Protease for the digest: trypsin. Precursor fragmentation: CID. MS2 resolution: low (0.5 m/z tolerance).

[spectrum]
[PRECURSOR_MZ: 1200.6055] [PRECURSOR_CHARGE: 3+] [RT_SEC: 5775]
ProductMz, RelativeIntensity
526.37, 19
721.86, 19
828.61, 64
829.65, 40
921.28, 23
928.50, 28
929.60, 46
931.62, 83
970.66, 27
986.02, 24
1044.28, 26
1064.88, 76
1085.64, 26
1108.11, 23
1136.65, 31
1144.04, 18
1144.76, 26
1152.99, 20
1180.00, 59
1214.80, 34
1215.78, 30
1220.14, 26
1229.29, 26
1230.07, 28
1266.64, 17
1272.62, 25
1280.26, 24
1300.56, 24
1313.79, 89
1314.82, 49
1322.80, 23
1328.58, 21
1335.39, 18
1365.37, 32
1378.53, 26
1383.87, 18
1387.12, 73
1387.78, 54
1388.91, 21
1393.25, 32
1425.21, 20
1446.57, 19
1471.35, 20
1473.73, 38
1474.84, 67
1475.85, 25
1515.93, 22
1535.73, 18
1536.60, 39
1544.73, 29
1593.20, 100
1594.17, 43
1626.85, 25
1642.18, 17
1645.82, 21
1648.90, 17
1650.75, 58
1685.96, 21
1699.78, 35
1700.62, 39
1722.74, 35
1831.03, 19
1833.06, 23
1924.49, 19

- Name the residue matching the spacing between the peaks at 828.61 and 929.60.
  Here the gap is 100.99, a match for threonine (T) with its residue mass of 101.05.

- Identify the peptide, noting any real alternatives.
  AAQYVRQNPGEVC(cam)PAKWEEGGETLTPSLDLVGK, 0.90

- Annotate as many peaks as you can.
  828.61 is y8, 929.60 is y9, 1515.93 is y15, 1831.03 is y17, 1144.04 is y21^2+, 1335.39 is y25^2+, 931.62 is b8, 1085.64 is b10, 1214.80 is b11, 1313.79 is b12, 1473.73 is b13, 1229.29 is b22^2+, 1387.12 is b25^2+, 1535.73 is b28^2+, 1593.20 is b29^2+, 1220.14 is b22-H2O^2+, 829.65 is y8 13C, 1215.78 is b11 13C, 1314.82 is b12 13C